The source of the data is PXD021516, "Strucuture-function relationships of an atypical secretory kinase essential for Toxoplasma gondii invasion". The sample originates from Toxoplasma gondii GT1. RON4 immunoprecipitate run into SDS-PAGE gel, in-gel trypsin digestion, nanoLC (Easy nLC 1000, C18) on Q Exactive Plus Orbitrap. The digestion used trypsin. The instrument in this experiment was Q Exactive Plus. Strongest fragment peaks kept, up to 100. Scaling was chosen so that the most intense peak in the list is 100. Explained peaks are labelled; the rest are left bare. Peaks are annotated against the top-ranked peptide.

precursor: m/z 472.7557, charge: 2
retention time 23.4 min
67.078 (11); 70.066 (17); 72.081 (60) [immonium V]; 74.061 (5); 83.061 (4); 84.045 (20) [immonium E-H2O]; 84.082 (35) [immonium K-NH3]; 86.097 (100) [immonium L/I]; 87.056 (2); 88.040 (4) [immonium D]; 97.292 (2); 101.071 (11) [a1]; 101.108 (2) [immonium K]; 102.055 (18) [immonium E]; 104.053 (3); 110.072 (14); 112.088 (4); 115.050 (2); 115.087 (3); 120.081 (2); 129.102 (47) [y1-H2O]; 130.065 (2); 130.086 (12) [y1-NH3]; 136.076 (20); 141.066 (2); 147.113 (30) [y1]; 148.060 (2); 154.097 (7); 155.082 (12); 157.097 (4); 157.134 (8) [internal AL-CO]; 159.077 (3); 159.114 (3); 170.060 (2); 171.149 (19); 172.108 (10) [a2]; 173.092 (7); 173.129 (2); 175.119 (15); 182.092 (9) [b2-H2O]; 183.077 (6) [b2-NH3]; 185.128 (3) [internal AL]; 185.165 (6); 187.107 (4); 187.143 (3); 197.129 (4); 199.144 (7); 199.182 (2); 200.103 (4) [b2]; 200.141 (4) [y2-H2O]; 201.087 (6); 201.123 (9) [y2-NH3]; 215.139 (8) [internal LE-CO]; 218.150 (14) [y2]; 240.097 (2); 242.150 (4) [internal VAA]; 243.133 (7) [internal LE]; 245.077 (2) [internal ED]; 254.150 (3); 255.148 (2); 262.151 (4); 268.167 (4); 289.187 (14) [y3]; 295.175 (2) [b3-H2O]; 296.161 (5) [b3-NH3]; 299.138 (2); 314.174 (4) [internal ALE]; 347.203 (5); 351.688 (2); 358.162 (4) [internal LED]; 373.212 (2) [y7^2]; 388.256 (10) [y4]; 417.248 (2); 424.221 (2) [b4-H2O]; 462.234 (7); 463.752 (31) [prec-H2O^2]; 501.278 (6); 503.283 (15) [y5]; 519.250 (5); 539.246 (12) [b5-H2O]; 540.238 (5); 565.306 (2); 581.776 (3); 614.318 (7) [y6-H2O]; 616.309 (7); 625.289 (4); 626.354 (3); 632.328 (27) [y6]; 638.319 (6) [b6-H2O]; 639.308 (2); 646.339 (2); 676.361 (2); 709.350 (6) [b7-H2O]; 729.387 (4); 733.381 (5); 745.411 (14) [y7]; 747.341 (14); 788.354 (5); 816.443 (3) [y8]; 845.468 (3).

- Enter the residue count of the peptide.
  Number of residues: 9.

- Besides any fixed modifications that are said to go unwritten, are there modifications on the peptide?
  No, none to report.

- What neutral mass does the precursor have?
  It comes to 943.497 Da, via (m/z − 1.00728) × 2.

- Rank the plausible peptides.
  QALEDVAAK (99%)

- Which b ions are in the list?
  b2.

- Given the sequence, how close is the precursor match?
  The m/z calculates to 472.7560, so the error is -0.6 ppm.